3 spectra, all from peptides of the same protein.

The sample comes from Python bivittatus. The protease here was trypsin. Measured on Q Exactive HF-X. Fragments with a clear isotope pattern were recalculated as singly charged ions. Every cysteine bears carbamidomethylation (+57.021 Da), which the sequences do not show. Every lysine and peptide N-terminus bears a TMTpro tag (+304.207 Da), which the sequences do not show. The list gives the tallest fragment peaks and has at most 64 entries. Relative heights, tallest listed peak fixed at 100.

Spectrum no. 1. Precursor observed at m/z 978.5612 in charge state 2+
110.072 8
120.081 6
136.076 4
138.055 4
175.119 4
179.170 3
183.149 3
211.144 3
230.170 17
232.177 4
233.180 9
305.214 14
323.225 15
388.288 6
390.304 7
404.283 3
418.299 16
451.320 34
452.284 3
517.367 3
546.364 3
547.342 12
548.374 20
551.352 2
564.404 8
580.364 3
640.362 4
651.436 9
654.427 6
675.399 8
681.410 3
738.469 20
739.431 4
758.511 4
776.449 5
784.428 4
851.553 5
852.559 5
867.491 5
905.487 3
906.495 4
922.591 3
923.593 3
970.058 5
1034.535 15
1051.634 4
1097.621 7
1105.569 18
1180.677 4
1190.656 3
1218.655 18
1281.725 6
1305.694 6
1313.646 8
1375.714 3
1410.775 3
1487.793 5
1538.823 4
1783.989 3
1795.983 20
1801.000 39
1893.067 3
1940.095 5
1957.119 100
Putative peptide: LEQTEEAISSLK
Confidence: very strong
Close rivals: none
Fragment annotation:
110.072 8 unassigned
120.081 6 unassigned
136.076 4 unassigned
138.055 4 unassigned
175.119 4 unassigned
179.170 3 unassigned
183.149 3 unassigned
211.144 3 unassigned
230.170 17 unassigned
232.177 4 unassigned
233.180 9 unassigned
305.214 14 intact tag
323.225 15 unassigned
388.288 6 unassigned
390.304 7 a1+
404.283 3 unassigned
418.299 16 b1+
451.320 34 y1+
452.284 3 unassigned
517.367 3 unassigned
546.364 3 unassigned
547.342 12 b2+
548.374 20 unassigned
551.352 2 unassigned
564.404 8 y2+
580.364 3 unassigned
640.362 4 unassigned
651.436 9 y3+
654.427 6 unassigned
675.399 8 b3+
681.410 3 unassigned
738.469 20 y4+
739.431 4 unassigned
758.511 4 unassigned
776.449 5 b4+
784.428 4 unassigned
851.553 5 y5+
852.559 5 unassigned
867.491 5 unassigned
905.487 3 b5+
906.495 4 b5+ iso1
922.591 3 y6+
923.593 3 y6+ iso1
970.058 5 p-NH3++
1034.535 15 b6+
1051.634 4 y7+
1097.621 7 unassigned
1105.569 18 b7+
1180.677 4 y8+
1190.656 3 a8+
1218.655 18 b8+
1281.725 6 y9+
1305.694 6 b9+
1313.646 8 unassigned
1375.714 3 unassigned
1410.775 3 unassigned
1487.793 5 b11-H2O+
1538.823 4 y11+
1783.989 3 unassigned
1795.983 20 unassigned
1801.000 39 unassigned
1893.067 3 unassigned
1940.095 5 unassigned
1957.119 100 unassigned

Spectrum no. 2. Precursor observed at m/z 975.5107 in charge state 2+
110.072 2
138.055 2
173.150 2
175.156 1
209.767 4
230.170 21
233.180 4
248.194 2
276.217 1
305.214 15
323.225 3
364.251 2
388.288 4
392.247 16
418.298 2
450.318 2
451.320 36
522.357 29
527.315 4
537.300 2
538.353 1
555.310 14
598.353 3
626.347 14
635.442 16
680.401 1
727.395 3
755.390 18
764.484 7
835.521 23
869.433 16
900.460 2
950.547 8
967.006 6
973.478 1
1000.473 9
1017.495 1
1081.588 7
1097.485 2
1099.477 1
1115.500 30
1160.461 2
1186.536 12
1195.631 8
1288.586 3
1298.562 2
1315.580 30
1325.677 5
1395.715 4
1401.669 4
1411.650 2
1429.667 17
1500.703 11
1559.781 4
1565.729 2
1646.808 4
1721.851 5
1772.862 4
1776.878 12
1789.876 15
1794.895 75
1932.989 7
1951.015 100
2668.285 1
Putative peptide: SYAENMDAEIAK
Confidence: very strong
Close rivals: none
Fragment annotation:
110.072 2 unassigned
138.055 2 unassigned
173.150 2 unassigned
175.156 1 unassigned
209.767 4 unassigned
230.170 21 unassigned
233.180 4 unassigned
248.194 2 unassigned
276.217 1 unassigned
305.214 15 intact tag
323.225 3 unassigned
364.251 2 a1+
388.288 4 unassigned
392.247 16 b1+
418.298 2 unassigned
450.318 2 unassigned
451.320 36 y1+
522.357 29 y2+
527.315 4 a2+
537.300 2 b2-H2O+
538.353 1 unassigned
555.310 14 b2+
598.353 3 a3+
626.347 14 b3+
635.442 16 y3+
680.401 1 unassigned
727.395 3 a4+
755.390 18 b4+
764.484 7 y4+
835.521 23 y5+
869.433 16 b5+
900.460 2 unassigned
950.547 8 y6+
967.006 6 p-NH3++
973.478 1 unassigned
1000.473 9 b6+
1017.495 1 unassigned
1081.588 7 y7+
1097.485 2 b7-H2O+
1099.477 1 unassigned
1115.500 30 b7+
1160.461 2 unassigned
1186.536 12 b8+
1195.631 8 y8+
1288.586 3 unassigned
1298.562 2 b9-NH3+
1315.580 30 b9+
1325.677 5 unassigned
1395.715 4 y10+
1401.669 4 unassigned
1411.650 2 unassigned
1429.667 17 unassigned
1500.703 11 unassigned
1559.781 4 unassigned
1565.729 2 unassigned
1646.808 4 unassigned
1721.851 5 unassigned
1772.862 4 unassigned
1776.878 12 unassigned
1789.876 15 unassigned
1794.895 75 unassigned
1932.989 7 unassigned
1951.015 100 unassigned
2668.285 1 unassigned

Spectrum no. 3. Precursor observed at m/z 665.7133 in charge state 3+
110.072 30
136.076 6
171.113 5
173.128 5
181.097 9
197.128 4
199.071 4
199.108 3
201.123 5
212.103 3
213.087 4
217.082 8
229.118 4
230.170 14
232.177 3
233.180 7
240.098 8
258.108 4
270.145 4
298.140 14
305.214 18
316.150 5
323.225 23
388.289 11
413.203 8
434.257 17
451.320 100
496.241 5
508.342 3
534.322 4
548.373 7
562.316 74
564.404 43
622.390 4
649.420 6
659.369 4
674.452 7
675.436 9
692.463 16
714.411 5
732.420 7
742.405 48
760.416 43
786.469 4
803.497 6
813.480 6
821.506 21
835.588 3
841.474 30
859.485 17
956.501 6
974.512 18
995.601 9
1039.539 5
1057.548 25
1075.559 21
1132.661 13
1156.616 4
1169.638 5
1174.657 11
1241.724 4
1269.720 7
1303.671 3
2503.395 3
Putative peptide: EQPTVDTVEQLK
Confidence: very strong
Close rivals: none
Fragment annotation:
110.072 30 unassigned
136.076 6 unassigned
171.113 5 internal-PT-CO
173.128 5 internal-TV-CO
181.097 9 internal-PT-H2O
197.128 4 unassigned
199.071 4 internal-DT-H2O
199.108 3 internal-PT
201.123 5 internal-TV
212.103 3 unassigned
213.087 4 unassigned
217.082 8 internal-DT
229.118 4 internal-VE
230.170 14 unassigned
232.177 3 unassigned
233.180 7 unassigned
240.098 8 internal-EQ-H2O
258.108 4 internal-EQ
270.145 4 unassigned
298.140 14 internal-TVD-H2O
305.214 18 intact tag
316.150 5 internal-TVD
323.225 23 unassigned
388.289 11 unassigned
413.203 8 internal-PTVD
434.257 17 b1+
451.320 100 y1+
496.241 5 unassigned
508.342 3 unassigned
534.322 4 a2+
548.373 7 unassigned
562.316 74 b2+
564.404 43 y2+
622.390 4 unassigned
649.420 6 unassigned
659.369 4 b3+
674.452 7 y3-H2O+
675.436 9 y3-NH3+
692.463 16 y3+
714.411 5 unassigned
732.420 7 a4+
742.405 48 b4-H2O+
760.416 43 b4+
786.469 4 unassigned
803.497 6 y4-H2O+
813.480 6 unassigned
821.506 21 y4+
835.588 3 unassigned
841.474 30 b5-H2O+
859.485 17 b5+
956.501 6 b6-H2O+
974.512 18 b6+
995.601 9 unassigned
1039.539 5 unassigned
1057.548 25 b7-H2O+
1075.559 21 b7+
1132.661 13 unassigned
1156.616 4 b8-H2O+
1169.638 5 unassigned
1174.657 11 unassigned
1241.724 4 unassigned
1269.720 7 unassigned
1303.671 3 b9+
2503.395 3 unassigned

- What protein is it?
  A-kinase anchor protein 12 isoform X1 (AKAP12, A0A9F3QTQ0).